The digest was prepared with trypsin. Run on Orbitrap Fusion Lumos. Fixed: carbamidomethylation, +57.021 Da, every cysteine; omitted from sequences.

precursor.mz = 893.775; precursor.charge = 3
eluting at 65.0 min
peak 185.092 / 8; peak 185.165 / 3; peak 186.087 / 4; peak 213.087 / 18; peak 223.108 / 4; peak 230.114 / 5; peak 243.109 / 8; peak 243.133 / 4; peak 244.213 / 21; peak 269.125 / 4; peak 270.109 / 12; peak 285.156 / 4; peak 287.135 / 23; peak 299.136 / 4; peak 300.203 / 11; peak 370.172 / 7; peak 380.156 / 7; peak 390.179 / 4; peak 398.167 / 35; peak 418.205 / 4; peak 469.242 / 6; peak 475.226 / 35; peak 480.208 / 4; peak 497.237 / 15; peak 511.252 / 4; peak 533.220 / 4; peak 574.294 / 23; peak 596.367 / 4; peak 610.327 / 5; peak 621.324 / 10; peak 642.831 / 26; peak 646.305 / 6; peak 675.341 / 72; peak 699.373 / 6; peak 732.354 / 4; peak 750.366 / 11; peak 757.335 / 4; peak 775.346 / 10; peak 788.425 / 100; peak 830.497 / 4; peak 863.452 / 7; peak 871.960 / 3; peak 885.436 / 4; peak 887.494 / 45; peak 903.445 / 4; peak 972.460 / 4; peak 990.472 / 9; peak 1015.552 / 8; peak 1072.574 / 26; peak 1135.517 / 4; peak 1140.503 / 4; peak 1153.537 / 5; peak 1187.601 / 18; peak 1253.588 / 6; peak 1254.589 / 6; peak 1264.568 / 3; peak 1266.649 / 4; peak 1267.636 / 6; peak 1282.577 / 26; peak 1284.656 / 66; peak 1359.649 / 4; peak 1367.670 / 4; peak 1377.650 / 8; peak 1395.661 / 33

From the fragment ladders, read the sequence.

Neutral precursor mass: 2678.303 Da, from m/z 893.775 at charge 3+.

y series, read from the C-terminus, starting from water plus a proton (19.018):
y ion 418.205: +399.187 = unidentified residues
y ion 475.226: +57.021 = G
y ion 574.294: +99.068 = V
y ion 675.341: +101.047 = T
y ion 788.425: +113.084 = L/I
y ion 887.494: +99.069 = V
y ion 1015.552: +128.058 = Q
y ion 1072.574: +57.022 = G
y ion 1187.601: +115.027 = D
y ion 1284.656: +97.055 = P
Last y -> MH+ (whole peptide): 1394.65 = unidentified residues

From the N-terminus, the b series, with one proton (1.007) as its origin:
b ion 230.114: +229.107 = a gap, perhaps Q + T
b ion 533.220: +303.106 = unidentified residues
b ion 646.305: +113.085 = L/I
b ion 775.346: +129.041 = E
b ion 903.445: +128.099 = K
b ion 990.472: +87.027 = S
b ion 1153.537: +163.065 = Y
b ion 1282.577: +129.040 = E
b ion 1395.661: +113.084 = L/I

So far the sequence reads {229.107}{303.106}LEKSYELPDGQVLTVG{399.187}, with masses in place of the unread parts. L is written for L/I.

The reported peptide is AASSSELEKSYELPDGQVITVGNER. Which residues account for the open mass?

229.107 Da is AAS, whose residues add up to 229.106.
303.106 Da is SSE, whose residues add up to 303.107.
399.187 Da is NER, whose residues add up to 399.187.
The peptide's calculated mass is 2678.304 Da.

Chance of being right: 99%
Peak annotations: int. PD-CO (185.092), int. GQ (186.087), int. PD (213.087), b3+ (230.114), int. EL (243.133), int. PDG (270.109), int. GQV (285.156), y2-NH3+ (287.135), b4-H2O+ (299.136), int. PDGQ (398.167), y3+ (418.205), y4+ (475.226), int. PDGQV (497.237), b6+ (533.220), y5+ (574.294), y12++ (642.831), b7+ (646.305), y6+ (675.341), y13++ (699.373), b8-H2O+ (757.335), b8+ (775.346), y7+ (788.425), b9-H2O+ (885.436), y8+ (887.494), b9+ (903.445), b10-H2O+ (972.460), b10+ (990.472), y9+ (1015.552), y10+ (1072.574), b11-H2O+ (1135.517), b11+ (1153.537), y11+ (1187.601), a12+ (1254.589), b12-H2O+ (1264.568), y12-H2O+ (1266.649), y12-NH3+ (1267.636), b12+ (1282.577), y12+ (1284.656), a13+ (1367.670), b13-H2O+ (1377.650), b13+ (1395.661)